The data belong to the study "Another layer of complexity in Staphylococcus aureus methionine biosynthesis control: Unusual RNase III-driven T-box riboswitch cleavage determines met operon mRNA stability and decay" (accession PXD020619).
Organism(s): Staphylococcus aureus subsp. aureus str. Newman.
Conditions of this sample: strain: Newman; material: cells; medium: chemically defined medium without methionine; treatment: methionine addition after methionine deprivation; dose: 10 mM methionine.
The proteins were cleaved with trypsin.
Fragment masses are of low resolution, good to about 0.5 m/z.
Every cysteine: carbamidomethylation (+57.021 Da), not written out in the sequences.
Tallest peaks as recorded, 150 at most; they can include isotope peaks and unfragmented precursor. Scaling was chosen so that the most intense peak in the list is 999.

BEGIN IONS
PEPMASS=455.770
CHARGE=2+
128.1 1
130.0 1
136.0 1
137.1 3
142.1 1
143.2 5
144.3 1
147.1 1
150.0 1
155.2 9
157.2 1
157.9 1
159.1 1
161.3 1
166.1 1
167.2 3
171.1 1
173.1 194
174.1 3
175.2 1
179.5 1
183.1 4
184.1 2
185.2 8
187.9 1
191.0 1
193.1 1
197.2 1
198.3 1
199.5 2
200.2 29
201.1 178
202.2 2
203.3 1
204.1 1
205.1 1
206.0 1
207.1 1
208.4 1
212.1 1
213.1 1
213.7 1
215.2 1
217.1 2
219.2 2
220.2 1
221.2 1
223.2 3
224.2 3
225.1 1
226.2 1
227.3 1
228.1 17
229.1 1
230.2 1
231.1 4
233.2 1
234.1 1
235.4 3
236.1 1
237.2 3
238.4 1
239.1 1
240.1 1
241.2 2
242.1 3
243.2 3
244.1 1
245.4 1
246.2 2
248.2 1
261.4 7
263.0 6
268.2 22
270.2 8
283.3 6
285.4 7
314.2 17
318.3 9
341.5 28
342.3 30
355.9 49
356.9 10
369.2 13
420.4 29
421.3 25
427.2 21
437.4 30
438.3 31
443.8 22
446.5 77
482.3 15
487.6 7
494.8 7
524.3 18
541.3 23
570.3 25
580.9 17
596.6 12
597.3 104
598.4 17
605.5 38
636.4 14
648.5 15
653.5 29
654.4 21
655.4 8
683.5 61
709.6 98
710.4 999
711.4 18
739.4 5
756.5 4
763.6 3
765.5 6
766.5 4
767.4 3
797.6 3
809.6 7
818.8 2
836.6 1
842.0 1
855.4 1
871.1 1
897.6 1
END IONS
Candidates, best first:
- TVIDLVDK[+8.0142] (confident, 98%)
Explained intensity: 61% | Bonds covered: 2 of 7 | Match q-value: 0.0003 | Protein: 4-hydroxy-tetrahydrodipicolinate synthase (dapA, A6QGU6) | Position in protein: 64-71 | Order not fixed by the main ion series: T1-V2, D4-K8
Matched peaks: 710.4: y6 | 173.1: a2 | 201.1: b2 | 597.3: y5 | 355.9: y6++ | 711.4: y6 iso1 | 598.4: y5 iso1